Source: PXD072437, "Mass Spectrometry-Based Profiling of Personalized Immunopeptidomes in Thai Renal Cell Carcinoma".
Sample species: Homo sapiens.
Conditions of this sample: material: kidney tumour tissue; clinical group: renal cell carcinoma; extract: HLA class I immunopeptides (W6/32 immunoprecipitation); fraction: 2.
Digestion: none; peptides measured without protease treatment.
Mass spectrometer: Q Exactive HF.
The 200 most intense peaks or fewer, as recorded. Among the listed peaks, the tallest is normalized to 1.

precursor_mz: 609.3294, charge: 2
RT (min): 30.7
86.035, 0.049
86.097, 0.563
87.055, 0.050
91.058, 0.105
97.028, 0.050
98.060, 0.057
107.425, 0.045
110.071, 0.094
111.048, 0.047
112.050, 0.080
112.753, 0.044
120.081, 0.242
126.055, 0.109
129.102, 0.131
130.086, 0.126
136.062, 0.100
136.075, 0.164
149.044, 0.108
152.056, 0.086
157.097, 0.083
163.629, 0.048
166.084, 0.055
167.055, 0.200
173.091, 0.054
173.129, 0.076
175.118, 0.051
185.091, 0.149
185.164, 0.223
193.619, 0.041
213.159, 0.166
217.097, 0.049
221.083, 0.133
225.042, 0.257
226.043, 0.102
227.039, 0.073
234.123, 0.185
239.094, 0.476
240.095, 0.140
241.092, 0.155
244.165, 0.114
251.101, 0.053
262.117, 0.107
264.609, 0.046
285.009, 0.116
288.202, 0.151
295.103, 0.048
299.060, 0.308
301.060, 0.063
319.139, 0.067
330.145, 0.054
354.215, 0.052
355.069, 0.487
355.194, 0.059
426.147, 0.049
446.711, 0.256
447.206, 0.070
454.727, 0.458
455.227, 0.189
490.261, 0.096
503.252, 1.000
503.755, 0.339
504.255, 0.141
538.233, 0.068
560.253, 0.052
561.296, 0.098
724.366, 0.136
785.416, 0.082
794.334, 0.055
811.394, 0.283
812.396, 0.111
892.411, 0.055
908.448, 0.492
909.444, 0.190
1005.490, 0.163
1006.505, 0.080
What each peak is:
- y2, 288.202
- y4, 490.261
- y5, 561.296
- y6, 724.366
- y7, 811.394
- y8, 908.448
- y8^2, 454.727
- y9, 1005.490
- y9^2, 503.252
- b2, 213.159
- a2, 185.164
- internal PS-CO, 157.097
- internal PS, 185.091
- internal SY, 251.101
- imm(L/I), 86.097
- imm(Y), 136.075
- y8^2+i, 455.227
- y9^2+i, 503.755
- y9^2+2i, 504.255
- y7+i, 812.396
- y8+i, 909.444
Proposed peptides:
- VLPPSYASDRL (0.99)
Modifications: none; Mass error: -0.8 ppm; Explained intensity: 47%; Bond coverage: 7 of 10; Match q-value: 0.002; Protein: RNA demethylase ALKBH5 (ALKBH5, Q6P6C2); Position in protein: 301-311; Taxon: Homo sapiens; Measured neutral mass: 1216.644 Da